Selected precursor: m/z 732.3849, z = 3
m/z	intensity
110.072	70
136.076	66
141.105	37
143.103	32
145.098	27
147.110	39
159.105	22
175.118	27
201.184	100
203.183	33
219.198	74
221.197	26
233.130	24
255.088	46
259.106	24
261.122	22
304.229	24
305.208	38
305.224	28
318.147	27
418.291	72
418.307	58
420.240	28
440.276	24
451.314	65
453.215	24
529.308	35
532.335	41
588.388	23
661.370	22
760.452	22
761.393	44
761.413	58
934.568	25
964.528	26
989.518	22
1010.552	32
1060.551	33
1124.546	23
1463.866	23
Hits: {"[iTRAQ8plex]-LAVAGAFHTSFMEPAVSR": "90%"}
Mods: an iTRAQ 8-plex tag on the N-terminus
Formula: C92[13C]7H155N26[15N]O27S
Theoretical neutral mass: 2194.1512 Da
Error: -8.3 ppm
Bond coverage: 5 of 17
Observed mass: 2194.133 Da
Fragment ions: 110.072 immonium H; 175.118 y1+; 418.291 b1+; 529.308 y5+; 934.568 b7+; 1124.546 y10+

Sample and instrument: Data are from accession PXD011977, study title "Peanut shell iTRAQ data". The sample was taken from Arachis hypogaea. Recorded for this sample: run type: fraction series; material: shell; extract: high-pH reversed-phase peptide fraction; itraq channels: mixed treatment conditions. The digest was prepared with trypsin. The measurements were made on TripleTOF 5600.